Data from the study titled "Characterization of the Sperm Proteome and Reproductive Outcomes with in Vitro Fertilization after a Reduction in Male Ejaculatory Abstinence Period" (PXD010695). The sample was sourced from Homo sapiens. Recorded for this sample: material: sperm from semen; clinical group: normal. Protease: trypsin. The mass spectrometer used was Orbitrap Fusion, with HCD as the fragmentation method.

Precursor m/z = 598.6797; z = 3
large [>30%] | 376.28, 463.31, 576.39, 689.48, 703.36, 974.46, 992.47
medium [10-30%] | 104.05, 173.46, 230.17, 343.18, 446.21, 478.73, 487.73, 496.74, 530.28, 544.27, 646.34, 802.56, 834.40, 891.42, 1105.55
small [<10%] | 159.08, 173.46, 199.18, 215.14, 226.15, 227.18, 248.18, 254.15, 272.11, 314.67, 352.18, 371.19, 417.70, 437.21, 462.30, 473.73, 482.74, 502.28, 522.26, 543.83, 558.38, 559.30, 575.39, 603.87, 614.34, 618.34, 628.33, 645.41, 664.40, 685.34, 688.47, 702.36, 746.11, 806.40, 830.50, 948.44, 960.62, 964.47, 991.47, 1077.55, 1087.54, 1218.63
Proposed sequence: [+229.1629]-GGGTGSGMGTLLISK[+229.1629]
Reliability: weak, 50%
Competing matches: [+229.1629]-GGGTGSGMGTLLLSK[+229.1629], weak, 50%
Explained peaks for the leading candidate:
  104.05 Imm-M
  159.08 GT internal
  199.18 LL-CO internal
  215.14 TL internal
  227.18 LL internal
  230.17 whole tag
  376.28 y1
  463.31 y2
  502.28 b4
  558.38 y3-H2O
  559.30 b5
  576.39 y3
  618.34 a6
  628.33 b6-H2O
  646.34 b6
  685.34 b7-H2O
  689.48 y4
  703.36 b7
  802.56 y5
  806.40 a8
  834.40 b8
  891.42 b9
  960.62 y7
  964.47 a10
  974.46 b10-H2O
  992.47 b10
  1077.55 a11
  1087.54 b11-H2O
  1105.55 b11
  1218.63 b12